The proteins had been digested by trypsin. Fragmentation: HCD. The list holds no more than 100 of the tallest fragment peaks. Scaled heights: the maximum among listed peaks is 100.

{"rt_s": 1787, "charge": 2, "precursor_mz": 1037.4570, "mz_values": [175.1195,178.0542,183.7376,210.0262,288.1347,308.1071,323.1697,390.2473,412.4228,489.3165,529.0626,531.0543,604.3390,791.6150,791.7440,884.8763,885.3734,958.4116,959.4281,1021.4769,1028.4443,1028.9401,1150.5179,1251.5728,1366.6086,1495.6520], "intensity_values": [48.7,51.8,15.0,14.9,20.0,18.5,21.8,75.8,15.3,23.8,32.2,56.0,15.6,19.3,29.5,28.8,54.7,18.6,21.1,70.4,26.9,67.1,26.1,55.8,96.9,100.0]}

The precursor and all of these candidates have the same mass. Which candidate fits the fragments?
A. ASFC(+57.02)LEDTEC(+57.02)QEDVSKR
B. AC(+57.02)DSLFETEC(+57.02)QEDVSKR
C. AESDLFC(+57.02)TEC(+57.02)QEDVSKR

A. Totals of matched b and y ions: 11 for A, 7 for B and 7 for C.

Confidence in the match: very high
Fragment assignments:
175.1195: y1
288.1347: b3-H2O
308.1071: internal FC(+57.02)
390.2473: y3
489.3165: y4
604.3390: y5
884.8763: y14²⁺
885.3734: y14²⁺+i
958.4116: y15²⁺
1021.4769: y8
1028.4443: precursor-H2O²⁺
1028.9401: precursor-NH3²⁺
1150.5179: y9
1251.5728: y10
1366.6086: y11
1495.6520: y12